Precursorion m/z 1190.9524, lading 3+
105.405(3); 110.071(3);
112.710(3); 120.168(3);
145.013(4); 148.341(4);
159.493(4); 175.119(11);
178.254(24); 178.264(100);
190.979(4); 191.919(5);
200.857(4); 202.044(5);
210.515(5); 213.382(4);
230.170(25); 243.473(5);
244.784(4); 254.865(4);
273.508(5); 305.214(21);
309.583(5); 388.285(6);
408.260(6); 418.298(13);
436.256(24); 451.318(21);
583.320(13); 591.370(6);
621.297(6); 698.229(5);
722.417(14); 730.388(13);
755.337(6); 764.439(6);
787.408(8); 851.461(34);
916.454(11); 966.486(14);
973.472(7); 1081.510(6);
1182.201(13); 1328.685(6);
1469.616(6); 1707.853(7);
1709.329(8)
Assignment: (+304.21)-MFFGEGQASLSFSHLNK(+304.21)DDEGLYTLR 0.90
PTMs: a TMTpro tag on the N-terminus and a TMTpro tag on K17 | Calculated mass: 3569.8110 Da | Matched intensity: 36% | Source protein: Myomesin 2 (Myom2, Q14BI5) | Protein's organism: Mus musculus | Observed mass: 3569.835 Da
Fragment assignments: 175.119 = y1 +R, 722.417 = y6, 851.461 = y7 +E, 966.486 = y8 +D, 1081.510 = y9 +D, 436.256 = b1 +(+304.21)-M, 583.320 = b2 +F, 730.388 = b3 +F, 787.408 = b4 +G, 916.454 = b5 +E, 973.472 = b6 +G, 408.260 = a1, 110.071 = imm(H), 305.214 = cleaved tag

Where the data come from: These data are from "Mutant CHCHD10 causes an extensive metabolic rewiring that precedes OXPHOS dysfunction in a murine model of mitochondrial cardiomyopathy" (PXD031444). Species sampled: Mus musculus. Conditions of this sample: material: heart. Cleavage enzyme: trypsin. Mass spectrometer: Orbitrap Fusion Lumos. Fragmentation method: HCD.